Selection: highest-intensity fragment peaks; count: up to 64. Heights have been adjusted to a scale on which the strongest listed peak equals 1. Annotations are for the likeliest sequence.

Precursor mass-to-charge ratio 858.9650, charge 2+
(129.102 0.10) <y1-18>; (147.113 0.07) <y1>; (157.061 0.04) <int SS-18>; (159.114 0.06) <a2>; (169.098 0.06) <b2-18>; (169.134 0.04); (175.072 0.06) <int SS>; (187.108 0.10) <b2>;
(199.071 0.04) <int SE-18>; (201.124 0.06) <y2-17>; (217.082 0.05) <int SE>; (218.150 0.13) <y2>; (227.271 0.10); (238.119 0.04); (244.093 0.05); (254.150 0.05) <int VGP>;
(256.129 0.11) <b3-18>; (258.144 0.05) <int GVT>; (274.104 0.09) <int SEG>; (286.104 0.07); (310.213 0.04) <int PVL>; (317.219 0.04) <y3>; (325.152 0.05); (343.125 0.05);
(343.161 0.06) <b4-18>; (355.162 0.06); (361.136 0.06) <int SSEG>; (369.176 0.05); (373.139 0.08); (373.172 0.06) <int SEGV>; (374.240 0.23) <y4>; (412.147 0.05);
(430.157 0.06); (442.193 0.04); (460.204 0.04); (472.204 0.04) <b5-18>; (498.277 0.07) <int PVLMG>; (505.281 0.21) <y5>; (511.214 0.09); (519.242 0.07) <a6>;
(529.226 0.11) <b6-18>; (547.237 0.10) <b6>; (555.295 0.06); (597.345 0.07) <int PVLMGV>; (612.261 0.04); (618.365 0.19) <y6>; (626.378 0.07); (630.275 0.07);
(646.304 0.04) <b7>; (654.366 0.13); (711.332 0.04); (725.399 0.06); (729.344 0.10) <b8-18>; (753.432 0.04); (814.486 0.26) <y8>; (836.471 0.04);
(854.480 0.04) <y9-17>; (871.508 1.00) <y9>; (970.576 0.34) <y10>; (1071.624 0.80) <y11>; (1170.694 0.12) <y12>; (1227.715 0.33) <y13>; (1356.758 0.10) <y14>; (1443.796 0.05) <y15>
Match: VSSSEGVTVGPVLMGVAK
Assignment confidence: 0.99
Molecular formula: C74H129N19O25S
Theoretical neutral mass: 1715.9128 Da
Share of listed intensity explained: 80%
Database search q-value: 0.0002

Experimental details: The digesting enzyme was trypsin. Fragmented by HCD.